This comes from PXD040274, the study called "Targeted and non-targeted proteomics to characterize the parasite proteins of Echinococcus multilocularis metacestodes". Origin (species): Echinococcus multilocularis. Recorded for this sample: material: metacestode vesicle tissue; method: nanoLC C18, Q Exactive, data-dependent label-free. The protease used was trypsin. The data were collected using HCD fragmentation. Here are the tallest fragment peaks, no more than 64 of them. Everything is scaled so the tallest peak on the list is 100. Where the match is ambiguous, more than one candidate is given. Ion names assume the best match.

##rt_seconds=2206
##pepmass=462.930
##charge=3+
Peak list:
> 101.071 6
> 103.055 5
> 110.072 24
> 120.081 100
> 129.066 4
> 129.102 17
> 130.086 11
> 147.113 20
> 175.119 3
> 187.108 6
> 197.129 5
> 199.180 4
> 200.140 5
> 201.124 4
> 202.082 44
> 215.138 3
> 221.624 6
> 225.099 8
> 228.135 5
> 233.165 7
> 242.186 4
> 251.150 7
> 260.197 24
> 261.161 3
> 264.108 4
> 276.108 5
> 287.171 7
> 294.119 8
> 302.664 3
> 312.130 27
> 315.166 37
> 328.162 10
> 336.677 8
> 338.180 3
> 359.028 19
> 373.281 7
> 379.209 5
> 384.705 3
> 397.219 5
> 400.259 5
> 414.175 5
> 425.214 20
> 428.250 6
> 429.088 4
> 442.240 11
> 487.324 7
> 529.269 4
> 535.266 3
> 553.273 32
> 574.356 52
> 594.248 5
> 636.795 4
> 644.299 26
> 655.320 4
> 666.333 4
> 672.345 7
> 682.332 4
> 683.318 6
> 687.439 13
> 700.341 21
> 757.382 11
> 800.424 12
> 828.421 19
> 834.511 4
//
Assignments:
- y1+, 147.113
- y2+, 260.197
- y3+, 373.281
- y4+, 487.324
- y5+, 574.356
- y6+, 687.439
- y7+, 834.511
- b3+, 312.130
- b4+, 425.214
- b5+, 553.273
- b6+, 700.341
- y1-H2O+, 129.102
- y1-NH3+, 130.086
- y2-H2O+, 242.186
- b3-H2O+, 294.119
- b5-H2O+, 535.266
- b6-H2O+, 682.332
- b6-NH3+, 683.318
- a4+, 397.219
- a6+, 672.345
- internal NI-CO, 200.140
- internal LS, 201.124
- internal SN, 202.082
- internal SH, 225.099
- internal NI, 228.135
- internal FL-CO, 233.165
- internal HL, 251.150
- internal FL, 261.161
- internal LSN, 315.166
- internal SHL, 338.180
- internal HLQ, 379.209
- internal LSNI, 428.250
- imm Q, 101.071
- imm H, 110.072
- imm F, 120.081
ID: SSHLQFLSNILK
How sure: 0.99
Alternatives: none found
Modifications: none; Chemical formula: C63H103N17O18; Monoisotopic mass: 1385.7667 Da; Backbone bonds with an ion: 9 of 11; From protein: fumarate hydratase (EmuJ_000256500, A0A087W2H9); Neutral mass: 1385.768 Da; Order not shown by the fragments: S1-H3